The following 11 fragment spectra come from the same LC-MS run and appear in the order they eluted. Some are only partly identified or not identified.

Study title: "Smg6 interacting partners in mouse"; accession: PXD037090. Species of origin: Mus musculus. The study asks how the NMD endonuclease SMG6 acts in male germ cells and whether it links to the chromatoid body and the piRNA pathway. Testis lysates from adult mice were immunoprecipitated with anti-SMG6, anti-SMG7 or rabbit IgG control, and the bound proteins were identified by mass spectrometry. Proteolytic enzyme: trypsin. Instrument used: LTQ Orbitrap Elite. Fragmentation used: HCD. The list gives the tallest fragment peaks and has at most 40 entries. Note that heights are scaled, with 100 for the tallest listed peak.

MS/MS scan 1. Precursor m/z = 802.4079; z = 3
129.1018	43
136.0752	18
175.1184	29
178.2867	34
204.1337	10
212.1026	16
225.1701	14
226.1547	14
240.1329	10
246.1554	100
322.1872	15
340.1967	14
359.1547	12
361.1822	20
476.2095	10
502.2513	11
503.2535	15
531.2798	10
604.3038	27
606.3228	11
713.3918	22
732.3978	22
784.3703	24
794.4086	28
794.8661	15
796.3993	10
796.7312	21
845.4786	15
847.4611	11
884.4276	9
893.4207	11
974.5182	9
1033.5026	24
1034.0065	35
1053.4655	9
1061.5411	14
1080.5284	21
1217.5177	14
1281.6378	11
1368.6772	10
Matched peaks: 175.1184 = y1; 246.1554 = y2; 361.1822 = y3; 476.2095 = y4; 604.3038 = y5; 732.3978 = y6; 845.4786 = y7; 974.5182 = y8; 531.2798 = y9^2+; 1281.6378 = y11; 1368.6772 = y12; 1033.5026 = y19^2+; 226.1547 = b2; 340.1967 = b3; 1080.5284 = b20^2+; 322.1872 = b3-18; 796.3993 = prec-18^3+; 796.7312 = prec-17^3+; 212.1026 = internal PN; 359.1547 = internal KDD; 136.0752 = immonium Y; 1034.0065 = y19^2+ 13C
Matches: {"KPNPLANSNTSGYSELKKDDAR": "confident, 99%"}
Mods: none
Neutral mass: 2404.202 Da

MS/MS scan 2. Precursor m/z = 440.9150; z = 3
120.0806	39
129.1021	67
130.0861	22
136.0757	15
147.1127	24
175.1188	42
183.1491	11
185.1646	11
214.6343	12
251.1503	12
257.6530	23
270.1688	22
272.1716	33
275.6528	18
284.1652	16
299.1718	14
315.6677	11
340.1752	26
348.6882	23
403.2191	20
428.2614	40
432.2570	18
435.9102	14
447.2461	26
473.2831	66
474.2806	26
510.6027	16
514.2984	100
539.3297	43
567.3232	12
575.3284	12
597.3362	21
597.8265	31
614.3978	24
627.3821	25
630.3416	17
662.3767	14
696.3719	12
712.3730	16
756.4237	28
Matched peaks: 147.1127 = y1; 662.3767 = y6; 403.2191 = y11^3+; 251.1503 = b2; 129.1021 = y1-18; 130.0861 = y1-17
Matches: {"IHGLTHLDSVTK": "probable, 90%"}
Mods: none
Neutral mass: 1319.723 Da

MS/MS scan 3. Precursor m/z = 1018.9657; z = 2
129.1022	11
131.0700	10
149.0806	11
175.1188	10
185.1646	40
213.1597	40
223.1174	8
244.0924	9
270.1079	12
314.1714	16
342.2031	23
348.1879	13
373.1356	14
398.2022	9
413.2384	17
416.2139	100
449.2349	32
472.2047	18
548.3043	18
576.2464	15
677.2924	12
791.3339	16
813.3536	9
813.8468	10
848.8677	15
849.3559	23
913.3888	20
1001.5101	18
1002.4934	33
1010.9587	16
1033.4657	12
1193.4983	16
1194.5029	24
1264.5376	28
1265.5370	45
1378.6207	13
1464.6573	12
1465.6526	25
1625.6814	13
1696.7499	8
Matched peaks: 416.2139 = y4; 576.2464 = y5; 677.2924 = y6; 791.3339 = y7; 1033.4657 = y9; 1193.4983 = y10; 1264.5376 = y11; 1464.6573 = y13; 213.1597 = b2; 342.2031 = b3; 413.2384 = b4; 129.1022 = y1-18; 398.2022 = y4-18; 185.1646 = a2; 270.1079 = internal PGD; 314.1714 = internal LEA
Matches: {"VLEAC[Carbamidomethyl]SIAC[Carbamidomethyl]NKNTC[Carbamidomethyl]PGDK": "confident, 99%"}
Mods: carbamidomethylation on C5, carbamidomethylation on C9 and carbamidomethylation on C14
Neutral mass: 2035.917 Da

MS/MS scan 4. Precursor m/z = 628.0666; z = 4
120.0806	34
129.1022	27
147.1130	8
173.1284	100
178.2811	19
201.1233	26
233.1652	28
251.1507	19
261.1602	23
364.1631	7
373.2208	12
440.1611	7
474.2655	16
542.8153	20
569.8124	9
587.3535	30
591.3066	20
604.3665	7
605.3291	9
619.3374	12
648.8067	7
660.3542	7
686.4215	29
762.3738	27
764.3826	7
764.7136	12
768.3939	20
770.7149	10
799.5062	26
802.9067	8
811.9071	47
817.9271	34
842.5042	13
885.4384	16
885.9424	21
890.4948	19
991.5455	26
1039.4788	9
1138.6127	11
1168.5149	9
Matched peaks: 147.1130 = y1; 604.3665 = y5; 890.4948 = y8; 991.5455 = y9; 1138.6127 = y10; 569.8124 = y10^2+; 201.1233 = b2; 129.1022 = y1-18; 173.1284 = a2; 120.0806 = immonium F
Matches: {"SLEDVEKNNDNLFTGTQSELKK": "probable, 90%"}
Mods: none
Neutral mass: 2508.237 Da

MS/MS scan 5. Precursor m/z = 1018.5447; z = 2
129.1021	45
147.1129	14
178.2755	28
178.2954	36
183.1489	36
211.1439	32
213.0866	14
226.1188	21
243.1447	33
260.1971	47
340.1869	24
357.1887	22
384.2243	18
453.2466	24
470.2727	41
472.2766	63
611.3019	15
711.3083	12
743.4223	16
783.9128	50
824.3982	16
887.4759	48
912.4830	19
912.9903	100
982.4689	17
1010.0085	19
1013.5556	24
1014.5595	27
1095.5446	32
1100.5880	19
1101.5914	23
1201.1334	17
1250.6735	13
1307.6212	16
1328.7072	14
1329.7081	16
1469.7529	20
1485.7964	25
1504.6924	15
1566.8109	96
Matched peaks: 147.1129 = y1; 260.1971 = y2; 472.2766 = y4; 743.4223 = y7; 1469.7529 = y13; 1566.8109 = y14; 783.9128 = y14^2+; 243.1447 = b2; 357.1887 = b3; 470.2727 = b4; 129.1021 = y1-18; 226.1188 = b2-17; 453.2466 = b4-17; 711.3083 = internal PPQEQM
Matches: {"NKNLPPQEQMISALPDIK": "probable, 90%"}
Mods: none
Neutral mass: 2035.075 Da

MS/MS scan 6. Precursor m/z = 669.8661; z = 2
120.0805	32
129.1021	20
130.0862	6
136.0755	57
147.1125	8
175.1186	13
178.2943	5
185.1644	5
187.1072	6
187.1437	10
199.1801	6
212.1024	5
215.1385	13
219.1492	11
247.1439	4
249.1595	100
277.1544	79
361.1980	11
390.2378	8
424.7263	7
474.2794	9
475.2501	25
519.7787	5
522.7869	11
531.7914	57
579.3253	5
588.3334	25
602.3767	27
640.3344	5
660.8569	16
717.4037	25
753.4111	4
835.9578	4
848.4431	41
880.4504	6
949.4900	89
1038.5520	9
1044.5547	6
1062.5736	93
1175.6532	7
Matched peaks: 175.1186 = y1; 361.1980 = y2; 474.2794 = y3; 602.3767 = y4; 717.4037 = y5; 848.4431 = y6; 424.7263 = y6^2+; 949.4900 = y7; 475.2501 = y7^2+; 1062.5736 = y8; 531.7914 = y8^2+; 1175.6532 = y9; 588.3334 = y9^2+; 277.1544 = b2; 390.2378 = b3; 522.7869 = y8-18^2+; 579.3253 = y9-18^2+; 249.1595 = a2; 660.8569 = prec-18^2+; 187.1437 = internal LT-28; 215.1385 = internal LT; 136.0755 = immonium Y
Matches: {"YLLTMDKLWR": "confident, 99%"}
Mods: none
Neutral mass: 1337.718 Da

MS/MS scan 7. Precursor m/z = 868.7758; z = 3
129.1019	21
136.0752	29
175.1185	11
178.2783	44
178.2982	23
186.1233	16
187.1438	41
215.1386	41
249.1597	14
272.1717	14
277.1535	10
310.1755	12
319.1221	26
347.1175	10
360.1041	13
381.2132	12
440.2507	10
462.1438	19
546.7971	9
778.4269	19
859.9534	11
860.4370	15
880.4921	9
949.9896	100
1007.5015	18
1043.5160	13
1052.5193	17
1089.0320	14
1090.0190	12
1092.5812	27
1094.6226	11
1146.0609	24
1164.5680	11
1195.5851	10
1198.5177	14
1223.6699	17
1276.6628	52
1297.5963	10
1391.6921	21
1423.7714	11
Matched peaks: 175.1185 = y1; 778.4269 = y13^2+; 949.9896 = y16^2+; 1007.5015 = y17^2+; 1089.0320 = y18^2+; 1146.0609 = y19^2+; 1195.5851 = y20^2+; 215.1386 = b2; 187.1438 = a2; 136.0752 = immonium Y
Matches: {"TLVNYDPMDEIQIAEINSQVRR": "probable, 90%"}
Mods: none
Neutral mass: 2603.306 Da
Another precursor seems to contribute: GKQSLETIC[Carbamidomethyl]LLLAYK (2+), giving 186.1233 = b2; 310.1755 = y2; 381.2132 = y3; 880.4921 = y7; 1094.6226 = y9; 1223.6699 = y10

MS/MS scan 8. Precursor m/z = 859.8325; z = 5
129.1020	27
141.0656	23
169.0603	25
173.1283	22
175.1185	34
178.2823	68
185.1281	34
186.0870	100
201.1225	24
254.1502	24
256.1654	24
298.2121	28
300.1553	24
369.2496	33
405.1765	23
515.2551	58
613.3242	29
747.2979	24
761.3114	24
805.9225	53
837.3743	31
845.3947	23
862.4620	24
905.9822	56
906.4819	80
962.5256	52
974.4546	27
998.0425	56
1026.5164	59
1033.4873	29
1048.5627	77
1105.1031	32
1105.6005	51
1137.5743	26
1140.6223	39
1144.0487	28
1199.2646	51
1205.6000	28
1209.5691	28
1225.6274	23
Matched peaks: 175.1185 = y1; 515.2551 = y4; 845.3947 = y13^2+; 1144.0487 = y18^2+; 1026.5164 = y25^3+; 186.0870 = b2; 169.0603 = b2-17; 300.1553 = internal IGE; 405.1765 = internal GEFA
Matches: {"ANIDSSIGEFAIPKDTHVIINLWALHHDKNEWDQPDR": "possible, 60%"}
Neutral mass: 4294.126 Da

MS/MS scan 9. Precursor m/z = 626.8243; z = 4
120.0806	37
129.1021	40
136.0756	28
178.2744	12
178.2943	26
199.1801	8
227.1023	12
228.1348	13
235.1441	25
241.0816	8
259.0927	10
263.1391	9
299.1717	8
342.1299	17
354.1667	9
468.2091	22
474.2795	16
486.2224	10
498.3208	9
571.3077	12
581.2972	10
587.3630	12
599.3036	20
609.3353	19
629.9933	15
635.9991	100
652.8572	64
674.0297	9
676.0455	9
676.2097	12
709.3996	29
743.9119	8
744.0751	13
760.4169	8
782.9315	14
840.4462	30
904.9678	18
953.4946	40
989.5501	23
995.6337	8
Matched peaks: 760.4169 = y7; 609.3353 = y11^2+; 652.8572 = y12^2+; 709.3996 = y13^2+; 782.9315 = y14^2+; 840.4462 = y15^2+; 904.9678 = y16^2+; 953.4946 = y17^2+; 635.9991 = y17^3+; 259.0927 = b2; 486.2224 = b5; 599.3036 = b6; 129.1021 = y1-18; 241.0816 = b2-18; 354.1667 = b3-18; 468.2091 = b5-18; 581.2972 = b6-18; 571.3077 = a6; 227.1023 = internal PE; 228.1348 = internal LGG; 342.1299 = internal PED; 120.0806 = immonium F
Matches: {"EELGGLPEDFLSSLEKAEDGKLK": "probable, 90%"}
Mods: none
Neutral mass: 2503.268 Da

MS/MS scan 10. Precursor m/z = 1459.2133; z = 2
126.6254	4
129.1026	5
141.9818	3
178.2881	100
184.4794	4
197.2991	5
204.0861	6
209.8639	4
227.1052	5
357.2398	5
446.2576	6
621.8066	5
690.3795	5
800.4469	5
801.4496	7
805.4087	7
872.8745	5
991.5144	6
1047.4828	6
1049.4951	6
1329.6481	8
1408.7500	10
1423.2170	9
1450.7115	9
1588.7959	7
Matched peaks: 446.2576 = y4; 690.3795 = y6; 805.4087 = y7; 1588.7959 = y14; 129.1026 = y1-18; 1450.7115 = prec-17^2+
Matches: {"KSLQENEEEEIGNLELAWDMLDLAK": "possible, 60%"}
Neutral mass: 2916.412 Da

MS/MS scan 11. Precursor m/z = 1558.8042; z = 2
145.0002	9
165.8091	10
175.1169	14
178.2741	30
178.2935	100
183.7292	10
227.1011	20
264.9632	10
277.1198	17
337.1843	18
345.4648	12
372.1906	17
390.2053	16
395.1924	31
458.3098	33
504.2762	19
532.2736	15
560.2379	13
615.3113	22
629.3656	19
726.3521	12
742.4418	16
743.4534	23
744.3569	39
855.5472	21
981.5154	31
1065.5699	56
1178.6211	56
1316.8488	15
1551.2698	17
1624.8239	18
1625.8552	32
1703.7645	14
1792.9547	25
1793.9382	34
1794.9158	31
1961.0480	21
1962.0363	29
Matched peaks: 175.1169 = y1; 458.3098 = y4; 629.3656 = y6; 855.5472 = y8; 1792.9547 = y16; 1961.0480 = y18; 277.1198 = b2; 390.2053 = b3; 532.2736 = b5; 372.1906 = b3-18; 615.3113 = b6-18; 744.3569 = b7-18; 337.1843 = internal PAPA; 395.1924 = internal PEPA; 1962.0363 = y18 13C
Matches: {"EFLAATEPEPAPAPAPEEWLDILGNGLLR": "probable, 90%"}
Mods: none
Neutral mass: 3115.594 Da